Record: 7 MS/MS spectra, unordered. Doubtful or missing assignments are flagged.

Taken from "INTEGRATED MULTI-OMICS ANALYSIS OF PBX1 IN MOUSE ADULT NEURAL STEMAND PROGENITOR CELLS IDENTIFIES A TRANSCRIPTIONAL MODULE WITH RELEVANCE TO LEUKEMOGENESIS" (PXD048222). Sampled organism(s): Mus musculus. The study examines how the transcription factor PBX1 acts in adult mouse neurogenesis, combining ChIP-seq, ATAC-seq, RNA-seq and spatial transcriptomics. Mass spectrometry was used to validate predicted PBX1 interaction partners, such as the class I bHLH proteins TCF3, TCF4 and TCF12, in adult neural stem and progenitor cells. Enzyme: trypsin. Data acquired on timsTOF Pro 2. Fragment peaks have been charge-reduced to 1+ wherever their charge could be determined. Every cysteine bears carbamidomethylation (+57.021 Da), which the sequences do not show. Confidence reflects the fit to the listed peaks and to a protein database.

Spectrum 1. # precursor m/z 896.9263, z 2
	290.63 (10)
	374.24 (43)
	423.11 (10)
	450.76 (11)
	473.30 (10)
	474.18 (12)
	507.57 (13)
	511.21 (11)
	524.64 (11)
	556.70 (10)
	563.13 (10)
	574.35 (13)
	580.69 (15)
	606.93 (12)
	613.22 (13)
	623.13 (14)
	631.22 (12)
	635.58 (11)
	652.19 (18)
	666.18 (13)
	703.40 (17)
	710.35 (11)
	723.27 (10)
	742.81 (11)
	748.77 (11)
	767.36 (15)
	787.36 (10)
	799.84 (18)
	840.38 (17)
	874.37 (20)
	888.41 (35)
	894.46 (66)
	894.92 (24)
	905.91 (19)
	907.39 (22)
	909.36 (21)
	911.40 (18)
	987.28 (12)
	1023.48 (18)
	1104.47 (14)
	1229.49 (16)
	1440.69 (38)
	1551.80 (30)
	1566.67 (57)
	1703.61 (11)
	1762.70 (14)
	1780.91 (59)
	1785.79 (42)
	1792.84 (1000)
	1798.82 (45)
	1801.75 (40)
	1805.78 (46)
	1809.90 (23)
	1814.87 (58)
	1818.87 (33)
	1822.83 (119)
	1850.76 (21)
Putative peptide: IINDSDSESEETVQVK
Estimated probability: 0.90
Fragment ions:
mz,ion
374.24,y3
473.30,y4
574.35,y5
703.40,y6
1566.67,y14
840.38,y15^2+
874.37,b8
888.41,precursor-NH3^2+
1792.84,precursor

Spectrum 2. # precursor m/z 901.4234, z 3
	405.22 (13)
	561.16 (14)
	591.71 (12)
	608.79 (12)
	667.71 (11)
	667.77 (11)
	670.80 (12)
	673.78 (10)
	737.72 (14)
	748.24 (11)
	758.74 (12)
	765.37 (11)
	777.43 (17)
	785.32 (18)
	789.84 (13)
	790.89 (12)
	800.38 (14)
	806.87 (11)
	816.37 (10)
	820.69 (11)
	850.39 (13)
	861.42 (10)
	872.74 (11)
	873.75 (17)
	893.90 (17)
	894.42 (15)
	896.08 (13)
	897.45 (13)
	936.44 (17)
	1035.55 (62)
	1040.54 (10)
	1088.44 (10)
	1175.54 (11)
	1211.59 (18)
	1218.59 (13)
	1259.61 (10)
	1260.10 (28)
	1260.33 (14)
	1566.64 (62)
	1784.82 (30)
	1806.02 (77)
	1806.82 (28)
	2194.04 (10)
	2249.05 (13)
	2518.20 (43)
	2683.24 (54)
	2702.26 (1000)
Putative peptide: SPPATGSAYGSSQKEESAASGGAAYSKR
Estimated probability: 0.60
Alternatives: anything else (0.40)
Fragment ions:
mz,ion
405.22,y8^2+
2249.05,y23
2518.20,y26
1806.82,b19
2702.26,precursor

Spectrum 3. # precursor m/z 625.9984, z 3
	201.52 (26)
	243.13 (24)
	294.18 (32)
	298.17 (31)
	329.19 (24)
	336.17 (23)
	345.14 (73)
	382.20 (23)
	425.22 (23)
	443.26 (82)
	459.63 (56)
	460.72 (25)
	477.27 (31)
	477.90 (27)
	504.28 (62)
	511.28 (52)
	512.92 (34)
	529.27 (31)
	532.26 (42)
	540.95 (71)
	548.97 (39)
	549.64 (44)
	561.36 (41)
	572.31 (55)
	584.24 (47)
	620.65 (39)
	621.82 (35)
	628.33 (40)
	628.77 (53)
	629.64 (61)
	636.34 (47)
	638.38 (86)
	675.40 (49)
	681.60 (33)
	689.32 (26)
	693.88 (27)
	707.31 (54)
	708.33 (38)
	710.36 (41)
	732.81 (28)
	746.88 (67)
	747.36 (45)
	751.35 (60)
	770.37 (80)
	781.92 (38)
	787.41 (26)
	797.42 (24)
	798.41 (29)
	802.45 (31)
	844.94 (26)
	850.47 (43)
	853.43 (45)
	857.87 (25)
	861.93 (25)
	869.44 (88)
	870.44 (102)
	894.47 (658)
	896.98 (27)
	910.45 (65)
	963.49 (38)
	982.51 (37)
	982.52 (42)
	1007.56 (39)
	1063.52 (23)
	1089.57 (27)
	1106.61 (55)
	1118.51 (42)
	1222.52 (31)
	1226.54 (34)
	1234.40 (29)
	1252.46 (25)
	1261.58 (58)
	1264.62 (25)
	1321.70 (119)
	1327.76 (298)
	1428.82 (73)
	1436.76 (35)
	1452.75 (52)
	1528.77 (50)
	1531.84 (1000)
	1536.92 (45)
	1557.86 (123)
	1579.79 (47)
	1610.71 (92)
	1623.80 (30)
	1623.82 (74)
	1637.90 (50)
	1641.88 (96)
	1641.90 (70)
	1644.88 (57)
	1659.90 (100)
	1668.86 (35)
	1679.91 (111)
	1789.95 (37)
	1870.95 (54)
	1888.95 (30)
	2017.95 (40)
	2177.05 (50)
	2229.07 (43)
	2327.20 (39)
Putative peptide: SEQPLSQVLPSLSPEHK
Estimated probability: 0.90
Fragment ions:
mz,ion
797.42,y7
894.47,y8
1007.56,y9
504.28,y9^2+
1106.61,y10
1321.70,y12
1531.84,y14
1659.90,y15
345.14,b3
770.37,b7
869.44,b8
982.52,b9
1089.57,y10-NH3
1641.90,y15-H2O
298.17,int(PLS)
638.38,int(PLSQVL)

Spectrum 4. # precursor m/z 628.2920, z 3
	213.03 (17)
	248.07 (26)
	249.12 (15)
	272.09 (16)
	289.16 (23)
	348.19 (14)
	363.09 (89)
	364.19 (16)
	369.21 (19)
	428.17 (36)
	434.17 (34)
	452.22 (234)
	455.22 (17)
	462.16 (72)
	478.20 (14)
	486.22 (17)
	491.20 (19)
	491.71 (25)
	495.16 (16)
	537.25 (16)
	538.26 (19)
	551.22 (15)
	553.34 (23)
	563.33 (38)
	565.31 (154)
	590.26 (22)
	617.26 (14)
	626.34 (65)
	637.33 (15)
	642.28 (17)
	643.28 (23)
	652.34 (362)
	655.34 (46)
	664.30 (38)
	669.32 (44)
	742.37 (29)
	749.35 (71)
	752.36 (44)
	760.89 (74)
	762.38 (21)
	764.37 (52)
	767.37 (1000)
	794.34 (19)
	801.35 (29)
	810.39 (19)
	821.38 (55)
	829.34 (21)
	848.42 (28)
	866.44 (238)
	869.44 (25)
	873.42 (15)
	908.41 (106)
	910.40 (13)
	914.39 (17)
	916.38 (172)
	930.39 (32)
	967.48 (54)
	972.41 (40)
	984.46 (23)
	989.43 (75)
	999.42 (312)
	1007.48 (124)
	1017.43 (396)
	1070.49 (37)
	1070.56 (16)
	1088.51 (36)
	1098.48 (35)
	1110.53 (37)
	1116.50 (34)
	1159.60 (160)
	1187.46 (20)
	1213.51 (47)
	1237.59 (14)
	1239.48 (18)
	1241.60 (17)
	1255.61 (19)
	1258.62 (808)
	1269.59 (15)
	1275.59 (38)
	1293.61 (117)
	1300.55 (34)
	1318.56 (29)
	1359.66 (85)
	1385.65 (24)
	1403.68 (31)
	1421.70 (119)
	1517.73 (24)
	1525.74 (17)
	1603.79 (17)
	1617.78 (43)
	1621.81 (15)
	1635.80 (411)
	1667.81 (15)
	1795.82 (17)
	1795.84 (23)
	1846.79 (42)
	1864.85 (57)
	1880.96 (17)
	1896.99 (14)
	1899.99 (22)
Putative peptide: SCDVKPNDTVDSLYNR
Estimated probability: 0.99
Fragment ions:
mz,ion
289.16,y2
452.22,y3
565.31,y4
652.34,y5
767.37,y6
866.44,y7
967.48,y8
1293.61,y11
1421.70,y12
760.89,y13^2+
1635.80,y14
1795.82,y15
248.07,b2
363.09,b3
462.16,b4
590.26,b5
801.35,b7
916.38,b8
1017.43,b9
1116.50,b10
1318.56,b12
749.35,y6-H2O
848.42,y7-H2O
1275.59,y11-H2O
1403.68,y12-H2O
1617.78,y14-H2O
999.42,b9-H2O
1098.48,b10-H2O
1213.51,b11-H2O
1300.55,b12-H2O
434.17,a4
989.43,a9
1088.51,a10
364.19,int(SLY)
428.17,int(PNDT)
455.22,int(KPND)
642.28,int(PNDTVD)

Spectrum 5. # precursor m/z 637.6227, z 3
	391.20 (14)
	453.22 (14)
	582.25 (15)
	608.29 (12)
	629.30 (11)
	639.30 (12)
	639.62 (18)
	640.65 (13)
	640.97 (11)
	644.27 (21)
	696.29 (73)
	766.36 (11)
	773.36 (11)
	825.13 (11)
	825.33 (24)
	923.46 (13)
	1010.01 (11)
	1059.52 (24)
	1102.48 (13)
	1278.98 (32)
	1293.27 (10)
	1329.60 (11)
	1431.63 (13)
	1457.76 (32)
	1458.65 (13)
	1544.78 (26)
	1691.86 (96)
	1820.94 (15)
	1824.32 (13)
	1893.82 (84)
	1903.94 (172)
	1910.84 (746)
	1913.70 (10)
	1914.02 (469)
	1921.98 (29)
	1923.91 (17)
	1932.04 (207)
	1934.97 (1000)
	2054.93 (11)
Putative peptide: DGGHLKSDLYENEYDR
Estimated probability: 0.90
Fragment ions:
mz,ion
453.22,y3
582.25,y4
696.29,y5
825.33,y6
1431.63,y11
923.46,b9
608.29,b11^2+
1329.60,b12
1458.65,b13
1910.84,precursor

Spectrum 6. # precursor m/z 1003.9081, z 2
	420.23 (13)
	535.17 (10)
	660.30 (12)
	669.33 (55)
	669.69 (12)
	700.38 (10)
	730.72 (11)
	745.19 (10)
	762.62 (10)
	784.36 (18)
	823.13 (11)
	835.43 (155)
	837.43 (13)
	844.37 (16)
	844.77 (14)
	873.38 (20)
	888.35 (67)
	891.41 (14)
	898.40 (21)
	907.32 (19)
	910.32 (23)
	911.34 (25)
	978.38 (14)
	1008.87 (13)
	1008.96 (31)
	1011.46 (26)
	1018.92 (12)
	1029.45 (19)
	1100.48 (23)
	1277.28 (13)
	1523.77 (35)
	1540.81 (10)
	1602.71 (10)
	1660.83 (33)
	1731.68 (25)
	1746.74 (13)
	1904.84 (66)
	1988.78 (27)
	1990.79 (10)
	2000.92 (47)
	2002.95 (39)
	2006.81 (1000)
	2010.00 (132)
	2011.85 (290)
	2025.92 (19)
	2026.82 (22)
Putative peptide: FEEDDGDVAMNDPQDGPR
Estimated probability: 0.90
Fragment ions:
mz,ion
669.33,y6
784.36,y7
898.40,y8
1029.45,y9
1100.48,y10
907.32,b8
978.38,b9
2006.81,precursor

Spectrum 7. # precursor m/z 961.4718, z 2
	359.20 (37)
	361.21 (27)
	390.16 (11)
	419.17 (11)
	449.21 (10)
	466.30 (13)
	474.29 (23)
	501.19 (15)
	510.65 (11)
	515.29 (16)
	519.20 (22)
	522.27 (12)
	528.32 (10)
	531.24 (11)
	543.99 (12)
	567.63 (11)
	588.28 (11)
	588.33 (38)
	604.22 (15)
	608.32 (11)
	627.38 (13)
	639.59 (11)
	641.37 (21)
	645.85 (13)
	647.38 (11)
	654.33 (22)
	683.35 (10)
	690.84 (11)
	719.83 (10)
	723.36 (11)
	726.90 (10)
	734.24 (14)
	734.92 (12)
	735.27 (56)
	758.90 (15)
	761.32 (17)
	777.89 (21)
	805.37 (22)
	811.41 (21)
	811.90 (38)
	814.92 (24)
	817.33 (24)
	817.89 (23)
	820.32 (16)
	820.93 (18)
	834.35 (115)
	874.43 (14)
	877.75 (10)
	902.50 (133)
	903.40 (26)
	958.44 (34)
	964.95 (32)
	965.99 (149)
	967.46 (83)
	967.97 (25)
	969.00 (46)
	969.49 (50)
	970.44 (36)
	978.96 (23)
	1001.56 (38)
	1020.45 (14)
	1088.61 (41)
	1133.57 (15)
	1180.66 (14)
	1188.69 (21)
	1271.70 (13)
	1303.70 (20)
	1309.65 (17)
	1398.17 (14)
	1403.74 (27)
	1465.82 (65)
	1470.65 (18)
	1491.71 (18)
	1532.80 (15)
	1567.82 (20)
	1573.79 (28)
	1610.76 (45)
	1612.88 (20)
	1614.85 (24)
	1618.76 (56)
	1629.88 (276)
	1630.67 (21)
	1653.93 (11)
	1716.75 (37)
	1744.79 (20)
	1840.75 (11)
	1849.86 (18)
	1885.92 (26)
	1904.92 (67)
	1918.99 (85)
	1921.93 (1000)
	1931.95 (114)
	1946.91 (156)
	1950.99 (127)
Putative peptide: SSESQTDVSVSNLNLVDK
Estimated probability: 0.90
Fragment ions:
mz,ion
361.21,y3
474.29,y4
588.33,y5
902.50,y8
1001.56,y9
1088.61,y10
1403.74,y13
874.43,y16^2+
519.20,b5
735.27,b7
834.35,b8
1020.45,b10
501.19,b5-H2O
817.33,b8-NH3
1921.93,precursor